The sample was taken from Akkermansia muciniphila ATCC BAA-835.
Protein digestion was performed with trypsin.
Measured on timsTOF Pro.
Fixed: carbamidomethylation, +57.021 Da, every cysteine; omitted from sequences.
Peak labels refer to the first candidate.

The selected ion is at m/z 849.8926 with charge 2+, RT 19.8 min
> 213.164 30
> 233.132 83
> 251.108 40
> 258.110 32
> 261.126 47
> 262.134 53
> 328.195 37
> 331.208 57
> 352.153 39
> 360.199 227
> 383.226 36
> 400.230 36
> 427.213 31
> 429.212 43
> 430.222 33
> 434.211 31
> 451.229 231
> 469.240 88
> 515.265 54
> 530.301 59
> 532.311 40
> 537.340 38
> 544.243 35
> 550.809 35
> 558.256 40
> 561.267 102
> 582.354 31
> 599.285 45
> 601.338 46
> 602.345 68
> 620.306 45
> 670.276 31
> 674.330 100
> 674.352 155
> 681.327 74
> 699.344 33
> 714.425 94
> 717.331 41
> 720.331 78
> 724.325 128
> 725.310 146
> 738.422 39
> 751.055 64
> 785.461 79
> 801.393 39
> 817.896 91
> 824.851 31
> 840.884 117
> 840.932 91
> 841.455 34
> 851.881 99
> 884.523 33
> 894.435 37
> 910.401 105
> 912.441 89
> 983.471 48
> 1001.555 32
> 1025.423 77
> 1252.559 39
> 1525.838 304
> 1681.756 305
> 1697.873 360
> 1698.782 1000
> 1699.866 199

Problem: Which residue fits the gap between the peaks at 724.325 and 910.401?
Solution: Peak-to-peak difference 186.076; matches tryptophan (W), residue mass 186.079.

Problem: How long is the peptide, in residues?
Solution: 14 residues.

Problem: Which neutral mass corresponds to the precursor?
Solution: It is 1697.771 Da, since (m/z − 1.00728) × 2 gives that value.

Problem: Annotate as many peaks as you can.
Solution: {"233.132": "a2", "261.126": "b2", "331.208": "y3", "360.199": "b3", "383.226": "b4-CH4SO", "429.212": "b4-H2O", "544.243": "b5-NH3", "561.267": "b5", "674.352": "b6", "724.325": "y6", "817.896": "precursor-CH4SO^2", "840.884": "precursor-H2O^2", "910.401": "y7", "1025.423": "y8", "1252.559": "y10", "1698.782": "precursor"}

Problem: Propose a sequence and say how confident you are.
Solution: M[+15.9949]LVSNIDWDDYVGR, near certain, 99%
Probable second peptide in the scan: GNPTVEVDVALAGGAIGR [z=2] - b5 469.240, y6 530.301, y7 601.338, y8 714.425, y9 785.461, y10 884.523